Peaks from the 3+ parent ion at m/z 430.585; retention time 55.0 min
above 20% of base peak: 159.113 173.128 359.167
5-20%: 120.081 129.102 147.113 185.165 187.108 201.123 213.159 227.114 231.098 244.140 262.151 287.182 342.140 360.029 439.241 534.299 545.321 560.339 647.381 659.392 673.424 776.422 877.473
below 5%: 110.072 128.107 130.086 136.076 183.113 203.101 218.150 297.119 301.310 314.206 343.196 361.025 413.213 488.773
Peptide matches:
- SLLVTELGSSRK (99%)
Modified residues: none
Formula: C55H100N16O19
Calculated monoisotopic mass: 1288.7351 Da
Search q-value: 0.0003
Protein's organism: Mus musculus
Annotated peaks:
y1-H2O	129.102
y1-NH3	130.086
y1	147.113
a2	173.128
b2-H2O	183.113
b2	201.123
b3	314.206
y8^2	439.241
y9^2	488.773
y5	534.299
y10^2	545.321
y6	647.381
y7	776.422
y8	877.473

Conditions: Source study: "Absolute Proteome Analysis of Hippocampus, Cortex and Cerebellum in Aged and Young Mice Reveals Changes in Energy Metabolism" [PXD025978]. Sample from Mus musculus. The sample: strain: C57BL/10J; extract: SDS lysate, MED FASP LysC and trypsin digest. Cleavage enzyme: trypsin. For these measurements the instrument was Q Exactive HF and fragmentation was done by HCD.